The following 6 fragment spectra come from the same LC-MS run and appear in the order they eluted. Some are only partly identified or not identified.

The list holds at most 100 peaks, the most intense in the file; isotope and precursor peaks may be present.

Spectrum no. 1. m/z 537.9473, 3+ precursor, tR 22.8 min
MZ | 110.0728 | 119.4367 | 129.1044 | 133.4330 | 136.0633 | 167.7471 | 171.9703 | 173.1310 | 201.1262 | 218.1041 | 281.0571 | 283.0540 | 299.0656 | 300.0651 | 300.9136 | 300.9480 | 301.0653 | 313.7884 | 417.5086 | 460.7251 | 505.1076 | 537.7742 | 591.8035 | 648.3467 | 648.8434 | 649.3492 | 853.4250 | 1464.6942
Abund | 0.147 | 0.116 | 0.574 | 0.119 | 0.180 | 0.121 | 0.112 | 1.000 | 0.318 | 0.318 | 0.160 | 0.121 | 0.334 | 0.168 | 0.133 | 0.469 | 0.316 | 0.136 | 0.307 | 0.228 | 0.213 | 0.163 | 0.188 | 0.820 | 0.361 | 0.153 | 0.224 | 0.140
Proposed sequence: not identified

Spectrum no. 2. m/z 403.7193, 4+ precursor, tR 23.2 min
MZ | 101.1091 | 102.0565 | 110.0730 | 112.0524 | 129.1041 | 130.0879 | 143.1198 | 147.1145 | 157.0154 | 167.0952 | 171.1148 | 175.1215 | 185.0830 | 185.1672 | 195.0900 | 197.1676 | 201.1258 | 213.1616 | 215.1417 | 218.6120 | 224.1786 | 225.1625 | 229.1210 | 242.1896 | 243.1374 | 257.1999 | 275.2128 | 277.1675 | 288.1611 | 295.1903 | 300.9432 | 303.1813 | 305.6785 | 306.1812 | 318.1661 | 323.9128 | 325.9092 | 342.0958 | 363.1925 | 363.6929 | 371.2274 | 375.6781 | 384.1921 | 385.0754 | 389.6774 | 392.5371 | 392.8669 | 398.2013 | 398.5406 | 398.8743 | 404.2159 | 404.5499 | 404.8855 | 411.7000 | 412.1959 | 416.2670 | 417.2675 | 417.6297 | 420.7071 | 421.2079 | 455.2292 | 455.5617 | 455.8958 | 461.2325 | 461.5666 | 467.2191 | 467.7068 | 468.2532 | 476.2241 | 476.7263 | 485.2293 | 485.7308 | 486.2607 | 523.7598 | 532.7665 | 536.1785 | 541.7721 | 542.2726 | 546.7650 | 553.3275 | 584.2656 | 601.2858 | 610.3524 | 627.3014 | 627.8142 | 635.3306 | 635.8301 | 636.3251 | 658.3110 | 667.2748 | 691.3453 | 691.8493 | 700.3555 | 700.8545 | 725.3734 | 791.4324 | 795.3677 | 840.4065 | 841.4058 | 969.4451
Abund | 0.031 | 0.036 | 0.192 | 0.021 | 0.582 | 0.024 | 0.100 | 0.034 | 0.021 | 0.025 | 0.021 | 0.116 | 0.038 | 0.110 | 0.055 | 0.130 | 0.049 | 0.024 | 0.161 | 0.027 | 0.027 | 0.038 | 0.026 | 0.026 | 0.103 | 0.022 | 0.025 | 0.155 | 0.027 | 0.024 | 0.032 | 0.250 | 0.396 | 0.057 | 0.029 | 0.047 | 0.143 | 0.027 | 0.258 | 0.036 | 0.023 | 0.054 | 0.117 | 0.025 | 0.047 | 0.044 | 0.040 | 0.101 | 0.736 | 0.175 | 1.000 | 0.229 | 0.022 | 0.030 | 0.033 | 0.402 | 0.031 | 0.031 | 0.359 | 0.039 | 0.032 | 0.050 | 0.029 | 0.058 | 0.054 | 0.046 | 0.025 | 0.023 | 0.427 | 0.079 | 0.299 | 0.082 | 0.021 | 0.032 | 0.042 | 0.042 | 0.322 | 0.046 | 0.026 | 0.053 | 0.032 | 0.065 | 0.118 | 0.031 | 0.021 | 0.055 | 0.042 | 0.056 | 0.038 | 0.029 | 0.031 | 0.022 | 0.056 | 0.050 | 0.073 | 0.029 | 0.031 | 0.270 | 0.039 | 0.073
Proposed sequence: IVEDNHLSDADKKK
Certainty: possible, 60%
Close rivals: none
Interpreted peaks:
m/z 147.1145: y1 +K
m/z 275.2128: y2 +K
m/z 295.1903: y5^2 +ADK
m/z 791.4324: y7 +SD
m/z 700.3555: y12^2
m/z 213.1616: b2 +IV
m/z 129.1041: y1-H2O
m/z 130.0879: y1-NH3
m/z 257.1999: y2-H2O
m/z 691.3453: y12-H2O^2
m/z 185.1672: a2
m/z 101.1091: imm. K
m/z 102.0565: imm. E
m/z 110.0730: imm. H
m/z 691.8493: y12-H2O^2 M+1
m/z 700.8545: y12^2 M+1

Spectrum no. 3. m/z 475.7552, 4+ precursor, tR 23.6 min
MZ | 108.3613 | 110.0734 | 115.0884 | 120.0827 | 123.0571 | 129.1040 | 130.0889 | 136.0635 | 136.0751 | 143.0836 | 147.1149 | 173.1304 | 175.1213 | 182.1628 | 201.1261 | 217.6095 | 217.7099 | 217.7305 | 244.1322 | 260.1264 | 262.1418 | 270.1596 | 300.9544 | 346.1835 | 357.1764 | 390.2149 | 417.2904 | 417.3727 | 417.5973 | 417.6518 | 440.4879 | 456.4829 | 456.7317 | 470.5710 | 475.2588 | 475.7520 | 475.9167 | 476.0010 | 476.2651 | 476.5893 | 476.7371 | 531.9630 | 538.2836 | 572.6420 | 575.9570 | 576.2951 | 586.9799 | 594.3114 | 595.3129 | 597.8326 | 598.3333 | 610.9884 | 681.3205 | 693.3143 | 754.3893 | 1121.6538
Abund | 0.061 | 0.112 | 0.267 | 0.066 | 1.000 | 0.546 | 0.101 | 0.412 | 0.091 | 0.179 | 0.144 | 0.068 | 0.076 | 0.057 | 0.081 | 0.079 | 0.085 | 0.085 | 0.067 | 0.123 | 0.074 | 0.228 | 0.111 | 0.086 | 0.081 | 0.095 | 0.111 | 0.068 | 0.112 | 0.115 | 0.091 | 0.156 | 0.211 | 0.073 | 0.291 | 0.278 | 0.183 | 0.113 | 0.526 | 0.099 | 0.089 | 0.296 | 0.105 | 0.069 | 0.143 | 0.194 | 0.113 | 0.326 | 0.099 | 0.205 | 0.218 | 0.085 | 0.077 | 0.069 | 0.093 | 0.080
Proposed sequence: none found

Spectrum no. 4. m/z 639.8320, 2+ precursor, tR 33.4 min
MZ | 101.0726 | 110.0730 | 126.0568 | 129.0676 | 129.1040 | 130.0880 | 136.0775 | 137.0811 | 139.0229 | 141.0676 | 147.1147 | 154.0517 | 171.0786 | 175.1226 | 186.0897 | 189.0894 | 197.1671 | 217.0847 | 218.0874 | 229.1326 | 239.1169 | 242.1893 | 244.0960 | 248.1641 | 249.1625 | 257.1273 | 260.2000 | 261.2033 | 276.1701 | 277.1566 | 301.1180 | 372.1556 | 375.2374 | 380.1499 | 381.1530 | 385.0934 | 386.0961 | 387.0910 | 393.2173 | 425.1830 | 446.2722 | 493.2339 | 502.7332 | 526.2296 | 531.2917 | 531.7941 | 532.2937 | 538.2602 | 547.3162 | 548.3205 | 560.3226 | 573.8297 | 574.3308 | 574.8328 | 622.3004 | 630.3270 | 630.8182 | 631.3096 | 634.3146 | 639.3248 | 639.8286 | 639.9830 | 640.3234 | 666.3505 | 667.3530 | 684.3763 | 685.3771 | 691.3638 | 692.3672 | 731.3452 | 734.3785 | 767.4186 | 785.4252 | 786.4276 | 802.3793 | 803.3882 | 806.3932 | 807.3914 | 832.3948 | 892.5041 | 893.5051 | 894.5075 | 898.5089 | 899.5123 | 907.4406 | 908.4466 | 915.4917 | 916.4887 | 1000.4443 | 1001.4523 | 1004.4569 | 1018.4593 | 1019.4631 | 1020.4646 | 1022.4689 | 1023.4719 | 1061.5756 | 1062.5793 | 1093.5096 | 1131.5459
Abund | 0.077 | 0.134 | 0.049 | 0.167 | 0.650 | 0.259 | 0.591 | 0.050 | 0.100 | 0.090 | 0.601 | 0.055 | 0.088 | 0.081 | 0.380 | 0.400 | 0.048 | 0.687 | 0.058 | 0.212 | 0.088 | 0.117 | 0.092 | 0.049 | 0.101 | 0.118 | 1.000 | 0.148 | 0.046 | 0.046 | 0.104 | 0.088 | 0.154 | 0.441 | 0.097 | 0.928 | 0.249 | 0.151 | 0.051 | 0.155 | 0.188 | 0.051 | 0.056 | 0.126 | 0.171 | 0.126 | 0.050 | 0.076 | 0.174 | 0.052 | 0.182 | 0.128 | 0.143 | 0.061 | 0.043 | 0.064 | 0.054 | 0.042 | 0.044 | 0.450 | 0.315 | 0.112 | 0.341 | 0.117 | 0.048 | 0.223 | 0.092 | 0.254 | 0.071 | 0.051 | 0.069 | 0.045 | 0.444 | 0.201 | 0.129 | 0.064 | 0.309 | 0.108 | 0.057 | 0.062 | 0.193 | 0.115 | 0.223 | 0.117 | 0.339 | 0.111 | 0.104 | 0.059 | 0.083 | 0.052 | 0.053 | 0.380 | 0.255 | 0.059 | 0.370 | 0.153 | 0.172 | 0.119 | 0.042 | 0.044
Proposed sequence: unknown

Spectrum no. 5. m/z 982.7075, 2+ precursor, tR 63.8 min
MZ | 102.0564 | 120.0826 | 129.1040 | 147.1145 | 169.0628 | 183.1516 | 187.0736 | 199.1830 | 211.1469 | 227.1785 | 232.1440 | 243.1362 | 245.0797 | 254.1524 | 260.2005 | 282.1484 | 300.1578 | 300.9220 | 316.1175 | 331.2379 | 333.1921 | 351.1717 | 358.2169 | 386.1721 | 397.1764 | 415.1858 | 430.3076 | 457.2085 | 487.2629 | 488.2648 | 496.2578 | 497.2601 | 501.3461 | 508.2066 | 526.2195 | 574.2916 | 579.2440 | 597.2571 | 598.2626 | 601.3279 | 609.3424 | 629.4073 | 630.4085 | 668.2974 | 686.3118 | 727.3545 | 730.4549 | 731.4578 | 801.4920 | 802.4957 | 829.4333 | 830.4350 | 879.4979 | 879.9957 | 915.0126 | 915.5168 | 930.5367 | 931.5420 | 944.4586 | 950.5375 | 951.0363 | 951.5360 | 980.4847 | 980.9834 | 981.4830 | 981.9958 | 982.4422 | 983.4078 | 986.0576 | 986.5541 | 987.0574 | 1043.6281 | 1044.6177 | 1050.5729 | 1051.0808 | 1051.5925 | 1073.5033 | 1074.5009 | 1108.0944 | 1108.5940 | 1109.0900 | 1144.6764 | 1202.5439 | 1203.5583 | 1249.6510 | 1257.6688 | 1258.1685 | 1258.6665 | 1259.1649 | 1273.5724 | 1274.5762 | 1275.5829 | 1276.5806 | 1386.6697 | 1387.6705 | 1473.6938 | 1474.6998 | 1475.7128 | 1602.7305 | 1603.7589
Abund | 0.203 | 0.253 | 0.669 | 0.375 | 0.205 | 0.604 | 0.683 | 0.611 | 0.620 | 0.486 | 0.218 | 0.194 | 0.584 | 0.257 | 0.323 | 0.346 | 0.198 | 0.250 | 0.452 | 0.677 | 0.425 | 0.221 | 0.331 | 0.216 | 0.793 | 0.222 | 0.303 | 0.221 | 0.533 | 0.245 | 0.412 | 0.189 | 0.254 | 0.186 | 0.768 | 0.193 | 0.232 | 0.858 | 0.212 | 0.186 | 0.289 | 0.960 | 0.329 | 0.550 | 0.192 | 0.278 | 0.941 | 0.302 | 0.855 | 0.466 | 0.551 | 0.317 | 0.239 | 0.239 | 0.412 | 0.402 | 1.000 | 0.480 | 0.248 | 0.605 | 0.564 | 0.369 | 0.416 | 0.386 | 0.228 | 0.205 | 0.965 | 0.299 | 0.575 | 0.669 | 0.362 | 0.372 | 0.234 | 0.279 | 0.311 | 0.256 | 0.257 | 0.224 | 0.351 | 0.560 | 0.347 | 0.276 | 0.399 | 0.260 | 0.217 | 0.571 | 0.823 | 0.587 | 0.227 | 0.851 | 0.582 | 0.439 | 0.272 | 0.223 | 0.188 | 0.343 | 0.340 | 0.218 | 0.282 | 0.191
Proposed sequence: no reliable match

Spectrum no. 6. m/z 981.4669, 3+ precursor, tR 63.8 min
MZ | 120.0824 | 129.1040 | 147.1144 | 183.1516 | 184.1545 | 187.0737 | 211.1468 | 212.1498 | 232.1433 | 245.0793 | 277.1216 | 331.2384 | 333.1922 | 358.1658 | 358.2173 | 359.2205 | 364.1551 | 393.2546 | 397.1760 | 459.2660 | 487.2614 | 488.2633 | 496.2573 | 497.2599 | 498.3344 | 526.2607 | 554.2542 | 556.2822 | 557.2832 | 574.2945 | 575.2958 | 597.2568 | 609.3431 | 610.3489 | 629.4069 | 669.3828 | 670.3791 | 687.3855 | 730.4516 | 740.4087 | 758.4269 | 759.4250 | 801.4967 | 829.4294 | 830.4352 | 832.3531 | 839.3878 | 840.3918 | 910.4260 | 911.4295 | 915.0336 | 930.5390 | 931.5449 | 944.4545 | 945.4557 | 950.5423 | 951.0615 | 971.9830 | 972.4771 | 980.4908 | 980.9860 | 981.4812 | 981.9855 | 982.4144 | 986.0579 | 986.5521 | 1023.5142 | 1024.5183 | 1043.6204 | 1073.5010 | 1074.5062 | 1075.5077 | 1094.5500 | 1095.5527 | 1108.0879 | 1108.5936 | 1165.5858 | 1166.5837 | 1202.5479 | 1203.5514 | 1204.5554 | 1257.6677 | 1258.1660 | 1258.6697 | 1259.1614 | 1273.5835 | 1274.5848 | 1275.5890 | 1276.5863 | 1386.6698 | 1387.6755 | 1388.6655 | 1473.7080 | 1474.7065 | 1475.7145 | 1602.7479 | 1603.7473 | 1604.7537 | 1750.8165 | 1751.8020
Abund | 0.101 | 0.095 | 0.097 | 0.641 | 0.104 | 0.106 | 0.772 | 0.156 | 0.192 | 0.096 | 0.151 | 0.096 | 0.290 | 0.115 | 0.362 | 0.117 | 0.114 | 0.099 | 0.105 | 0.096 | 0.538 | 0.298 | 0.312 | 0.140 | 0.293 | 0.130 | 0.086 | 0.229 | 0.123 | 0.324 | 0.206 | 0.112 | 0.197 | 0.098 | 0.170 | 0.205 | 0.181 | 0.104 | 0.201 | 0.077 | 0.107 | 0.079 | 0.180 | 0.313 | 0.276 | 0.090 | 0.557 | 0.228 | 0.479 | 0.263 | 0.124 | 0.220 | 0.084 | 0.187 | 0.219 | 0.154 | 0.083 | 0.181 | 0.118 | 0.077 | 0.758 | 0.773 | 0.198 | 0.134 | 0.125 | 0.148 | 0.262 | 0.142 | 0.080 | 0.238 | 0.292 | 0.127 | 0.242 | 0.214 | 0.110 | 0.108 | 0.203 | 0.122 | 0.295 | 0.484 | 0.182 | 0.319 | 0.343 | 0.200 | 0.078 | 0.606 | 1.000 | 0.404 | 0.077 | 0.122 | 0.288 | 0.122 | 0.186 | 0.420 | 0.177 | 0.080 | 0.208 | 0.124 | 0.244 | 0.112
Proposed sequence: not identified

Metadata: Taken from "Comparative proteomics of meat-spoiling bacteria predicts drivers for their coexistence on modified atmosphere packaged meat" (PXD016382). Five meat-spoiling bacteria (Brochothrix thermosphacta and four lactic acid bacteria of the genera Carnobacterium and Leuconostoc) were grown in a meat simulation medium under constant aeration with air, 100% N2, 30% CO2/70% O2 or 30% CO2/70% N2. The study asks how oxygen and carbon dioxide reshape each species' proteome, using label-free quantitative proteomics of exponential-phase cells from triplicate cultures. Experimental condition: material: bacterial cells; medium: meat simulation medium; time: exponential growth phase. Digested with trypsin. MS instrument: Q Exactive HF-X | fragmentation: HCD.